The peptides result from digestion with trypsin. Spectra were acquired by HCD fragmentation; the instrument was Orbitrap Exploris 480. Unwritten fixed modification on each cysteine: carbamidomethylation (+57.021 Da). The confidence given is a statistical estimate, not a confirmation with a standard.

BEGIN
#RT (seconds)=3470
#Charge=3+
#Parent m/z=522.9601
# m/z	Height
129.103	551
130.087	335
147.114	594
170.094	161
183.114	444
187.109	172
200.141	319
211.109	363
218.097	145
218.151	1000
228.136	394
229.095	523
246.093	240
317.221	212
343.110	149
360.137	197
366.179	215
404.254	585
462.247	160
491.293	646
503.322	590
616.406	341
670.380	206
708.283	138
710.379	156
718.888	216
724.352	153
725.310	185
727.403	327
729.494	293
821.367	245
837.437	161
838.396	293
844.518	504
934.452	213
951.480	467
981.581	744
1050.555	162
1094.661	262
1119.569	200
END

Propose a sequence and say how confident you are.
{"LNNMLHDLIVSVAK": "99%"}

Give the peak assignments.
147.114 (y1+), 218.151 (y2+), 317.221 (y3+), 404.254 (y4+), 503.322 (y5+), 616.406 (y6+), 729.494 (y7+), 844.518 (y8+), 981.581 (y9+), 491.293 (y9++), 1094.661 (y10+), 670.380 (y12++), 727.403 (y13++), 228.136 (b2+), 838.396 (b7+), 951.480 (b8+), 129.103 (y1-H2O+), 130.087 (y1-NH3+), 718.888 (y13-NH3++), 211.109 (b2-NH3+), 821.367 (b7-NH3+), 934.452 (b8-NH3+), 200.141 (a2+), 187.109 (int. VS), 218.097 (int. NM-CO), 229.095 (int. NN), 246.093 (int. NM), 360.137 (int. NNM), 366.179 (int. LHD)

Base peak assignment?
Identity of m/z 218.151: y2+ - the last 2 residues (AK), charge 1+.

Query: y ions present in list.
y1, y2, y3, y4, y5, y6, y7, y8, y9, y10, y12 and y13.

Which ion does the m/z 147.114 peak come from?
The peak at m/z 147.114 is y1+: the last residue (K), charge 1+.